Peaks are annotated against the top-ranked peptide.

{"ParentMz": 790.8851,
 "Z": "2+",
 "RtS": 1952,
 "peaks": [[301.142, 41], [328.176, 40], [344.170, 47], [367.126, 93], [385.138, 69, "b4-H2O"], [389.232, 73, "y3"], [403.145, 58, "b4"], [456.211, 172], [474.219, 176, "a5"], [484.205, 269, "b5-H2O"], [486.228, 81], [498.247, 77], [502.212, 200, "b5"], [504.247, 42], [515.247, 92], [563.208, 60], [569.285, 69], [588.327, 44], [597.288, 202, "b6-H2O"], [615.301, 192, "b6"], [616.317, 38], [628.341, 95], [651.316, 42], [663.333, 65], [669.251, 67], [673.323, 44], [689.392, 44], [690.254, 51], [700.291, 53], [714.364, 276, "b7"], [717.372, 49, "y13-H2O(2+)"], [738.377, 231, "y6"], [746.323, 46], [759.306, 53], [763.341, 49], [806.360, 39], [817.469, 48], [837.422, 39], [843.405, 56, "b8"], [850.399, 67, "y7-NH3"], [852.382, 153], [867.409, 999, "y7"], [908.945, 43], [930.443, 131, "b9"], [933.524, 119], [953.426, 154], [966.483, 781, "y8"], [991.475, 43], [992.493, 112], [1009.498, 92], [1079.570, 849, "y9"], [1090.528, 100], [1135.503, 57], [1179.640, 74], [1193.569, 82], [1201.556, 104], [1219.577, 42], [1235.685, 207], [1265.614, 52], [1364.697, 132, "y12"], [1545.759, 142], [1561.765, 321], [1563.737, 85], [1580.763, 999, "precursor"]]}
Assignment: ESEGVLVESFDLEK
Assignment confidence: firm
Modified residues: none; Molecular formula: C69H109N15O27; Theoretical neutral mass: 1579.7617 Da; Error: -3.8 ppm; Matched intensity: 62%; Backbone bonds with an ion: 8 of 13; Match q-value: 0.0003; Residues whose order the peaks leave open: E1-S2, E3-G4, F10-D11, L12-K14

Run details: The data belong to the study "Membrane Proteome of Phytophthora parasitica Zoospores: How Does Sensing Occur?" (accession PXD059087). The material is from Phytophthora nicotianae. Sample details: material: zoospore flagella membrane fraction; time: zoospore stage; medium: V8 liquid medium, then 2% water agar for 7 days, zoospores released in water; extract: membrane-enriched (Mem-PER), SDS-PAGE gel band in-gel tryptic digest. Protease for the digest: trypsin. Instrument of acquisition: timsTOF Pro.